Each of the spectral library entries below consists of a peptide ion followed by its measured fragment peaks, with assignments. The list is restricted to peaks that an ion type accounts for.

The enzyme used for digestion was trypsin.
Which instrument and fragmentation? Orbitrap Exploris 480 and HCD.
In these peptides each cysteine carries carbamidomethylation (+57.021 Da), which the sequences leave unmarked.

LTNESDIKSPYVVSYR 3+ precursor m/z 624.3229
136.076 100% Y immonium
175.119 23% y1
187.144 52% a2
215.139 33% b2
425.214 20% y3
524.282 39% y4
606.347 28% y10²⁺
707.372 20% y12²⁺
828.915 61% y14²⁺
879.439 47% y15²⁺
883.467 56% y7
970.498 67% y8
1098.596 26% y9
Assignment confidence: high, 99%

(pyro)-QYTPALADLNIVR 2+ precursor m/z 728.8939
141.102 17% PA-CO internal
169.097 37% PA internal
175.119 11% y1
247.108 2% a2
270.143 4% TPA internal
274.187 9% y2
275.102 3% b2
282.181 16% PAL internal
348.156 2% a3
353.219 6% PALA internal
358.140 2% b3-H2O
376.150 11% b3
387.272 4% y3
445.208 5% a4
455.192 14% b4-H2O
468.245 6% PALAD internal
473.202 24% b4
501.314 11% y4
516.244 5% a5
526.231 6% b5-H2O
541.321 62% y10²⁺
544.240 32% b5
591.845 4% y11²⁺
614.398 25% y5
657.322 6% b6
719.888 3% p-H2O²⁺
800.461 100% y7
913.545 60% y8
984.582 27% y9
1081.635 33% y10
Assignment confidence: high, 99%

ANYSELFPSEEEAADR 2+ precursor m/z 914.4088
136.076 7% Y immonium
169.060 3% b2-NH3
175.119 9% y1
186.088 16% b2
330.166 4% SEL internal
349.151 6% b3
418.171 3% b4-H2O
547.214 6% b5-H2O
548.199 3% b5-NH3
565.224 4% b5
660.299 3% b6-H2O
661.284 6% b6-NH3
678.310 6% b6
690.303 3% y6
808.355 5% b7-NH3
825.378 4% b7
906.382 5% y8
1003.433 100% y9
1150.502 39% y10
1263.586 15% y11
1392.629 6% y12
1479.662 8% y13
Assignment confidence: high, 99%